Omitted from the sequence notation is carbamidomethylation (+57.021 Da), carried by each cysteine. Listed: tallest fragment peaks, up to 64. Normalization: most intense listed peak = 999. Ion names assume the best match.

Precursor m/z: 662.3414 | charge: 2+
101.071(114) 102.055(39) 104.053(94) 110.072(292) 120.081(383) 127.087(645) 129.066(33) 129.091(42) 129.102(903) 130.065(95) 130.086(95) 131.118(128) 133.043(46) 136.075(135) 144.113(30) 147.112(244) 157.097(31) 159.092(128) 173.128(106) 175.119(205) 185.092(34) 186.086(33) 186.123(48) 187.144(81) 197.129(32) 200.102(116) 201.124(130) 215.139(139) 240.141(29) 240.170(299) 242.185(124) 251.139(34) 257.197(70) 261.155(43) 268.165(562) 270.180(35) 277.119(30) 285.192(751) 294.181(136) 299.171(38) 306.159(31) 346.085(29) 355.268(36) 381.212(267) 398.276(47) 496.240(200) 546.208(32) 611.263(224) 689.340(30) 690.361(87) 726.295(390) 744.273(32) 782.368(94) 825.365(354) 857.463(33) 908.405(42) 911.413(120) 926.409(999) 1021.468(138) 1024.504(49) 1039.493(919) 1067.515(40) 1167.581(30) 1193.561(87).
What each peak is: 926.409 [y8], 1039.493 [y9], 129.102 [y1-H2O], 285.192 [b2], 268.165 [b2-NH3], 726.295 [y6], 120.081 [imm(F)], 825.365 [y7], 381.212 [y3], 147.112 [y1], 611.263 [y5], 496.240 [y4], 215.139 [int(IT)], 294.181 [y2], 201.124 [int(TV)], 173.128 [int(TV-CO)], 130.086 [y1-NH3], 1193.561 [y10-NH3], 187.144 [int(IT-CO)], 257.197 [a2], 398.276 [b3], 908.405 [y8-H2O], 197.129 [int(IT-H2O)], 346.085 [int(DDD)]
Assignment: IK(+43.01)ITVDDDSFK, high, 90%
PTMs: carbamylation on K2
Elemental formula: C58H94N14O21
Calculated monoisotopic mass: 1322.6718 Da
Error: -2.7 ppm
Matched intensity: 66%
Cleavages seen: 9 of 10
Residues the ladder does not order: I1-K2

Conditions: Sample source (organism): Dreissena polymorpha. The protein sample was treated with trypsin for digestion. The mass spectrometer was Q Exactive HF.